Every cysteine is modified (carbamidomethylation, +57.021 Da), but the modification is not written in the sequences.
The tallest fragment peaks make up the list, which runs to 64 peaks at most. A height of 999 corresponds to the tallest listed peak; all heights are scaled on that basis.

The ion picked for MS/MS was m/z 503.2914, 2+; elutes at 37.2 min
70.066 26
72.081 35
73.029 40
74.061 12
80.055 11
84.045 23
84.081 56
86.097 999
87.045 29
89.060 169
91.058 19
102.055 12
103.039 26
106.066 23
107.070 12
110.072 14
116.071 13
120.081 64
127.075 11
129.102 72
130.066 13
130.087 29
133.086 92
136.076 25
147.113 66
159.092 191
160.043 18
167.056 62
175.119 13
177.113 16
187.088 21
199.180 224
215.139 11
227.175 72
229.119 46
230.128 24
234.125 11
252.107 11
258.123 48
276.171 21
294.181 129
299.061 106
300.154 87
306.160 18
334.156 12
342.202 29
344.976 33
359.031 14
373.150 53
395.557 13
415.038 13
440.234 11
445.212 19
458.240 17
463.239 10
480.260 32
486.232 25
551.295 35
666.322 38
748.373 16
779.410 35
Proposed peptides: {"ILIDAWFK": "near certain, 99%"}
Modified residues: none | Calculated mass: 1004.5695 Da | Explained intensity: 71% | Bond coverage: 6 of 7 | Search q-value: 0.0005 | From protein: Cullin-1, putative (PF3D7_0811000, Q8IAU5) | Location: 98-105 | Protein's organism: Plasmodium falciparum | Order not fixed by the main ion series: none
Ion assignments:
70.066 26 unknown
72.081 35 unknown
73.029 40 unknown
74.061 12 unknown
80.055 11 unknown
84.045 23 unknown
84.081 56 K-NH3 immonium
86.097 999 L/I immonium
87.045 29 unknown
89.060 169 unknown
91.058 19 unknown
102.055 12 unknown
103.039 26 unknown
106.066 23 unknown
107.070 12 unknown
110.072 14 unknown
116.071 13 unknown
120.081 64 F immonium
127.075 11 unknown
129.102 72 y1-H2O
130.066 13 unknown
130.087 29 y1-NH3
133.086 92 unknown
136.076 25 unknown
147.113 66 y1
159.092 191 W immonium
160.043 18 unknown
167.056 62 unknown
175.119 13 unknown
177.113 16 unknown
187.088 21 unknown
199.180 224 a2
215.139 11 unknown
227.175 72 b2
229.119 46 int. ID
230.128 24 int. AW-CO
234.125 11 unknown
252.107 11 unknown
258.123 48 int. AW
276.171 21 y2-H2O
294.181 129 y2
299.061 106 unknown
300.154 87 int. IDA
306.160 18 int. WF-CO
334.156 12 int. WF
342.202 29 int. LID
344.976 33 unknown
359.031 14 unknown
373.150 53 int. DAW
395.557 13 unknown
415.038 13 unknown
440.234 11 unknown
445.212 19 unknown
458.240 17 unknown
463.239 10 y3-NH3
480.260 32 y3
486.232 25 int. IDAW
551.295 35 y4
666.322 38 y5
748.373 16 unknown
779.410 35 y6

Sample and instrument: Sample source (organism): Plasmodium falciparum 3D7. The sample: genotype: episomal PfRbx1-myc expression; treatment: Myc-Trap immunoprecipitation; extract: anti-Myc immunoprecipitate eluate. Digestion of the proteins employed trypsin. Instrument: Q Exactive HF (fragmentation by HCD).